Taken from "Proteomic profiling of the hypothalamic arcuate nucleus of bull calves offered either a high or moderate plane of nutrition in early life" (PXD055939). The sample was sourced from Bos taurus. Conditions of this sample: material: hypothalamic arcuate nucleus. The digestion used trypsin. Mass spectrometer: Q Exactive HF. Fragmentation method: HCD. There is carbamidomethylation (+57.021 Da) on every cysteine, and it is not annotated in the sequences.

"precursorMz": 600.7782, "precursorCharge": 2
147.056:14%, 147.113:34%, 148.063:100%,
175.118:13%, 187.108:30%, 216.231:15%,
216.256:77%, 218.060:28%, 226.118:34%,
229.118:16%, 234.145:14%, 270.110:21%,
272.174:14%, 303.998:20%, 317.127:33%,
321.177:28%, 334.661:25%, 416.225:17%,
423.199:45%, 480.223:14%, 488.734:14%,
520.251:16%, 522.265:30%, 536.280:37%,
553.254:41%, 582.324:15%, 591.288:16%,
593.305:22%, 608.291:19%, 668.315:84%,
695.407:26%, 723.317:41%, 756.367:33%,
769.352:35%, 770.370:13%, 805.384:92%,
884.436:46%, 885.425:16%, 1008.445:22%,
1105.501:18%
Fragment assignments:
- 175.118: y1
- 272.174: y2
- 522.265: y4
- 756.367: y6
- 884.436: y7
- 218.060: b2
- 317.127: b3
Sequence: CGVQSFYSPR (near certain, 99%)
Matched intensity: 16%
Protein's organism: Bos taurus
Measured neutral mass: 1199.542 Da
Probable second peptide in the scan: GKPEAVLPGDIDSESTGK, 3+, precursor 600.64. Ions: y1 147.113, b6 582.324, y6 608.291, b7 695.407, y7 723.317, y10 1008.445, y11 1105.501